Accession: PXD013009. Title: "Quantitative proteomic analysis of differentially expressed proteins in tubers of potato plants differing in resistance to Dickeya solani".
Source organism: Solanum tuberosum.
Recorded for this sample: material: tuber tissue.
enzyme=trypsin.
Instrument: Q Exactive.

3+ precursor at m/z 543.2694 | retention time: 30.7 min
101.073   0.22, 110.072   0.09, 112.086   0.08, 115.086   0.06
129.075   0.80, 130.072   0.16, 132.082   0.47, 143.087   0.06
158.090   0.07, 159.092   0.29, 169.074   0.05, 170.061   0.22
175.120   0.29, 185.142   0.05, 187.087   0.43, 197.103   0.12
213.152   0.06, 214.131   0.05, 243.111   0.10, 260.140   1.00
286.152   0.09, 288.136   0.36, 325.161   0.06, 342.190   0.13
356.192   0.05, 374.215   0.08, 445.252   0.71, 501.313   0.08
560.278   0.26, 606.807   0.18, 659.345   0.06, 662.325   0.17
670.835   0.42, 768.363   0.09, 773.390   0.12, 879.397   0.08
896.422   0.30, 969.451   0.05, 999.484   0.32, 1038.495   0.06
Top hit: TWQGRPENVDAAQR
Confidence in the match: 0.99
Next best: none
Modified residues: none; Mass error: +0.1 ppm; Explained intensity: 57%; Bonds covered: 9 of 13; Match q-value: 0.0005
Fragment assignments: {"imm R-NH3": 112.086, "y1-NH3": 158.090, "imm W": 159.092, "y1": 175.120, "internal-GR": 214.131, "a2": 260.140, "y2-NH3": 286.152, "b2": 288.136, "internal-QGR": 342.190, "y3": 374.215, "y4": 445.252, "y5": 560.278, "y11++": 606.807, "y6": 659.345, "y12-NH3++": 662.325, "y12++": 670.835, "y7": 773.390, "b8": 969.451, "y9": 999.484}